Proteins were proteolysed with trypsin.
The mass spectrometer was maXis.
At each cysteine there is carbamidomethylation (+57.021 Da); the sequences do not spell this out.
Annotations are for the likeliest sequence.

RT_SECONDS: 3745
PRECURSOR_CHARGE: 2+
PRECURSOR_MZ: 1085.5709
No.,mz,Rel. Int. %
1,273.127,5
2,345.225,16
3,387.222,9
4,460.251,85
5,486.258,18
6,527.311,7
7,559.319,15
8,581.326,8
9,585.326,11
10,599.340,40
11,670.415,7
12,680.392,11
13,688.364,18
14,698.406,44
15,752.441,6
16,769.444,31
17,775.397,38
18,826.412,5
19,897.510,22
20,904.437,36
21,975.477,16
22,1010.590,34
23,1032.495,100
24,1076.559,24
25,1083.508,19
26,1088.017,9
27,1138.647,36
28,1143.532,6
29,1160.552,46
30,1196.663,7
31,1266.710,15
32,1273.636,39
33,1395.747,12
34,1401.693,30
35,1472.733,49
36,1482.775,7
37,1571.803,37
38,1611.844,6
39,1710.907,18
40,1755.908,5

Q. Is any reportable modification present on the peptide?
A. Yes (deamidation on N18).

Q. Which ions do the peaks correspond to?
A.
y_3+: 345.225
y_4+: 460.251
y_5+: 559.319
y_6+: 688.364
y_7+: 775.397
y_8+: 904.437
y_9+: 975.477
y_10+: 1032.495
y_11+: 1160.552
y_12+: 1273.636
y_13+: 1401.693
y_14+: 1472.733
y_15+: 1571.803
y_17+: 1755.908
b_5+: 486.258
b_6+: 599.340
b_7+: 698.406
b_8+: 769.444
b_9+: 897.510
b_10+: 1010.590
b_11+: 1138.647
b_13+: 1266.710
b_14+: 1395.747
b_15+: 1482.775
b_16+: 1611.844
b_17+: 1710.907
y_11-NH3+: 1143.532
b_6-H2O+: 581.326
b_7-H2O+: 680.392
a_7+: 670.415
parent-H2O++: 1076.559

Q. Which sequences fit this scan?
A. LETAAIVAQLQGAESEVN[Deamidated]GLR
Estimated confidence: 0.99
Also possible: -

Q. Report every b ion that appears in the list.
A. b5, b6, b7, b8, b9, b10, b11, b13, b14, b15, b16 and b17.

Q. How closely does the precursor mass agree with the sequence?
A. Compared with the calculated m/z (1085.5711), the error amounts to -0.2 ppm.

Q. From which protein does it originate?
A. Uncharacterized protein T31B5_80 (T31B5_80, Q9LYV0), residues 286 to 306; number of other genes with the same peptide: 2.

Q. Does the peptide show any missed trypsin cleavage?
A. None were missed.